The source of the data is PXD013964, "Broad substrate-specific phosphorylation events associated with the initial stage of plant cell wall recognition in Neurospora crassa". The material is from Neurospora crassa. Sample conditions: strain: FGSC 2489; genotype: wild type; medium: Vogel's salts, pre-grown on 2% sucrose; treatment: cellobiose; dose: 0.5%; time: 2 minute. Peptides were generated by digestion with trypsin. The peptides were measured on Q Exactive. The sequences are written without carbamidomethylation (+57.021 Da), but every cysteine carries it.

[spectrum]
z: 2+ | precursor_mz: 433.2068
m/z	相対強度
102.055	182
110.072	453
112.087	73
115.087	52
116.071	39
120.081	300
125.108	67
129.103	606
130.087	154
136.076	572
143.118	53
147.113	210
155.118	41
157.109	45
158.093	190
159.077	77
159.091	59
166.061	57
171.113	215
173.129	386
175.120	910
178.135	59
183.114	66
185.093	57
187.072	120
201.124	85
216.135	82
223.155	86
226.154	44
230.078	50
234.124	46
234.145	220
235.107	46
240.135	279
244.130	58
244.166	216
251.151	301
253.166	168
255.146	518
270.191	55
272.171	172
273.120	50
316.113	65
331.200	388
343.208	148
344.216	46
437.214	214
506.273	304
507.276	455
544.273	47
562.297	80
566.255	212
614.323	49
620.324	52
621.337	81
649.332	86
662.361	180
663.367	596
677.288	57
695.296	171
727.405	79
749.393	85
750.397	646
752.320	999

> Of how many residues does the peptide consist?
7 residues.

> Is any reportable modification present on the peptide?
No, nothing to report.

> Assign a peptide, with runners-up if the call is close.
IGEEFDR - 99%

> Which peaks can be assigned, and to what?
752.320 -> y6, 175.120 -> y1, 120.081 -> immonium F, 171.113 -> b2, 437.214 -> y3, 566.255 -> y4, 158.093 -> y1-NH3, 102.055 -> immonium E, 695.296 -> y5, 112.087 -> immonium R-NH3, 316.113 -> int(GEE), 677.288 -> y5-H2O, 143.118 -> a2, 273.120 -> y2-NH3, 157.109 -> y1-H2O